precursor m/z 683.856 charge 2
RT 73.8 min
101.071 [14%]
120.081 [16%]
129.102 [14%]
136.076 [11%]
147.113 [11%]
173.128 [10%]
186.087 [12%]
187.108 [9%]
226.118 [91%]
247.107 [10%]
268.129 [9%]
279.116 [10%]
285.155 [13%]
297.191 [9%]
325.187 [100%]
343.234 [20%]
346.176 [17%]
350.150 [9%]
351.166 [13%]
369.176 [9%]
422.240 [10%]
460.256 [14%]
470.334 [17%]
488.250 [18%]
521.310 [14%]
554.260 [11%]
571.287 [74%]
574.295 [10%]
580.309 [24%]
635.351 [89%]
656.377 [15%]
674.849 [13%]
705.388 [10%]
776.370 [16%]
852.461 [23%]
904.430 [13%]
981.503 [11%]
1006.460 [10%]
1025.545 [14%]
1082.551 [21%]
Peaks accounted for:
- a1, 101.071
- imm F, 120.081
- y1-H2O, 129.102
- y1, 147.113
- b2, 186.087
- b3-NH3, 268.129
- b3, 285.155
- y3, 343.234
- b4-NH3, 369.176
- parent-H2O^2, 674.849
- y6, 705.388
- y7, 852.461
- y8, 981.503
- b9-H2O, 1006.460
- y9, 1082.551
Best match: QGVTEFTFNPVK
Probability correct: 0.99
Modified residues: none
Formula: C63H95N15O19
Calculated monoisotopic mass: 1365.6929 Da
Bond coverage: 7 of 11
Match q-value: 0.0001
Protein match: Sodium/alanine symporter (VC_0784, Q9KTV3)
Protein positions: 468-479
Residues the ladder does not order: Q1-G2, T7-N9, P10-V11

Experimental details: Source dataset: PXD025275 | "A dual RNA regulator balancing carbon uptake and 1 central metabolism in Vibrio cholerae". Sample from Vibrio cholerae O1 biovar El Tor str. N16961. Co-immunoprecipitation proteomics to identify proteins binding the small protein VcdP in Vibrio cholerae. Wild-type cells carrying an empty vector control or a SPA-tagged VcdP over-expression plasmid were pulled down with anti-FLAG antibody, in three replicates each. Anti-FLAG co-immunoprecipitation from mid-log LB cultures; SP3 cleanup, reduction, alkylation, trypsin digestion; nanoLC on Acclaim PepMap C18 (50 cm) coupled to Q Exactive Plus; Proteome Discoverer SequestHT search. Experimental condition: material: cell lysate immunoprecipitate; genotype: wild type with empty vector control; treatment: anti-FLAG pull-down; medium: LB; time: mid-log phase. Proteins were cut into peptides with trypsin. Run on Q Exactive Plus, fragmented with HCD.